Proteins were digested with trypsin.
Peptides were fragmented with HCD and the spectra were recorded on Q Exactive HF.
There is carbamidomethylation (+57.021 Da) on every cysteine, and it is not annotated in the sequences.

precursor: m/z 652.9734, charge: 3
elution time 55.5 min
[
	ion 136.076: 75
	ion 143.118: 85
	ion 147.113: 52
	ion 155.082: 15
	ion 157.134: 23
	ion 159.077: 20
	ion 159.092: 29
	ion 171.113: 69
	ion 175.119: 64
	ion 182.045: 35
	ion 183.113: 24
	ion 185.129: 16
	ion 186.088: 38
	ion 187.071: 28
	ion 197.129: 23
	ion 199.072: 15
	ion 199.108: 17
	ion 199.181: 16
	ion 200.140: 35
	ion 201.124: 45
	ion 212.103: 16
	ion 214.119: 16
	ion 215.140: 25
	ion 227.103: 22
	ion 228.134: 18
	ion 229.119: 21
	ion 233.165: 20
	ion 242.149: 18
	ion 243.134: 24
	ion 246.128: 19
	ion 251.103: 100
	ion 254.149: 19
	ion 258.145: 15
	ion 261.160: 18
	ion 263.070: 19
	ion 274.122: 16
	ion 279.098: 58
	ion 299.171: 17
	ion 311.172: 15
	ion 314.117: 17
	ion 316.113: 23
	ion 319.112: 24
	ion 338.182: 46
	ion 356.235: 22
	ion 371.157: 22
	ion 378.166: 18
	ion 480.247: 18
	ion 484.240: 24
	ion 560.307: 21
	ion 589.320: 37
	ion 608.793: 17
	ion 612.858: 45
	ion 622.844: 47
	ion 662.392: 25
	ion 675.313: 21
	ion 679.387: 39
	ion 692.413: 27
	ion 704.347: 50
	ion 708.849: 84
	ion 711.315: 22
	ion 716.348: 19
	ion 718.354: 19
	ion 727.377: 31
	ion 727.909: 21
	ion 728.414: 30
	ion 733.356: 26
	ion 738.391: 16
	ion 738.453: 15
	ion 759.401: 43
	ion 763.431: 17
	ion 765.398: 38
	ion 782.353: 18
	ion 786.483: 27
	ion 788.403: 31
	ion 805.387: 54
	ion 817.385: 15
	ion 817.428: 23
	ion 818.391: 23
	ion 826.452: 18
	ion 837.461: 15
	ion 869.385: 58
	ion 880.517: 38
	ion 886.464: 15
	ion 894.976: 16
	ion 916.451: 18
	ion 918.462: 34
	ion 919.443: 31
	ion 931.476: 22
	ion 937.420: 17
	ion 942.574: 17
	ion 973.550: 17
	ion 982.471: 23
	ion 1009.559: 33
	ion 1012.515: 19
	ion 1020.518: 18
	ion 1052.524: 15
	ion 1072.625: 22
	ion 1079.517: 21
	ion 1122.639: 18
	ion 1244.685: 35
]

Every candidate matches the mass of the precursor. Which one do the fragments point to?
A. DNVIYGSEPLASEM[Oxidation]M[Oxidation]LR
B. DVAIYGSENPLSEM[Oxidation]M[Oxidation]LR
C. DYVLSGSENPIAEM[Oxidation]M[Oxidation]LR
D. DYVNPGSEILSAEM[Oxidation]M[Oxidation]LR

D
Per candidate, the matched b and y ions number 5 for A, 2 for B, 5 for C and 8 for D.

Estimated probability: 0.99
Marked peaks: 136.076 [Imm-Y], 175.119 [y1], 251.103 [a2], 279.098 [b2], 378.166 [b3], 711.315 [y5], 718.354 [y6-64], 733.356 [y13^2], 782.353 [y6], 805.387 [y7-64], 869.385 [y7], 982.471 [y8]
Apparently also in the isolation window: LSHYTGERPIFDLFNIDAEIEK/4 at m/z 652.58, with 147.113 [y1], 201.124 [b2], 338.182 [b3], 589.320 [y5], 704.347 [y6], 817.428 [y7], 931.476 [y8]